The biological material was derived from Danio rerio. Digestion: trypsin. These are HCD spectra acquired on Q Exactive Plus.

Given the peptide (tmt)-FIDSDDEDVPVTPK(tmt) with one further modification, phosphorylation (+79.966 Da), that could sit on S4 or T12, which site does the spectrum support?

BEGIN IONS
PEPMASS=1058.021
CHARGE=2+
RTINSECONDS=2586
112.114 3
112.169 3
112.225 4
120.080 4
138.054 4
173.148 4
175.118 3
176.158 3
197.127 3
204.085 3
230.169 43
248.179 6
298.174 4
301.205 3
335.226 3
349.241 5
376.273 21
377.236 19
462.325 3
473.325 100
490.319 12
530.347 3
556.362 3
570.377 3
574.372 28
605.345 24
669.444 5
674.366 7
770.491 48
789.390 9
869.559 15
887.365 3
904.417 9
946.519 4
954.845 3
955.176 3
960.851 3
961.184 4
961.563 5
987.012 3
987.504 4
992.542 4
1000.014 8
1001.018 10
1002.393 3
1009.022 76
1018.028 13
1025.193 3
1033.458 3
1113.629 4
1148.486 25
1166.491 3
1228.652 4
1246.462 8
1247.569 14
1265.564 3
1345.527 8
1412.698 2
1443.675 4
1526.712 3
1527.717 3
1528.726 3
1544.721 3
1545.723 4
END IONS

The assignment to S4 agrees with y3 at 574.372, y5 at 770.491 and y6 at 869.559, while the assignment to T12 does not. Result: site S4, (tmt)-FIDS(ph)DDEDVPVTPK(tmt).

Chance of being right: 99%
Identified fragments:
ion	m/z
F immonium	120.080
int VP	197.127
whole tag	230.169
int PVT	298.174
a1	349.241
y1	376.273
b1	377.236
a2	462.325
y2	473.325
b2	490.319
y3-H2O	556.362
y3	574.372
b3	605.345
b4-H3PO4	674.366
y5	770.491
b5-H3PO4	789.390
y6	869.559
b5	887.365
b6-H3PO4	904.417
b6	1002.393
p-H3PO4^2+	1009.022
b7-H3PO4	1033.458
y8	1113.629
b8-H3PO4	1148.486
y9	1228.652
b8	1246.462
b9	1345.527
y11-H3PO4	1412.698
b11-H3PO4	1443.675
y12-H3PO4	1527.717
y12-H3PO4 isotope	1528.726
b12-H3PO4	1544.721
b12-H3PO4 isotope	1545.723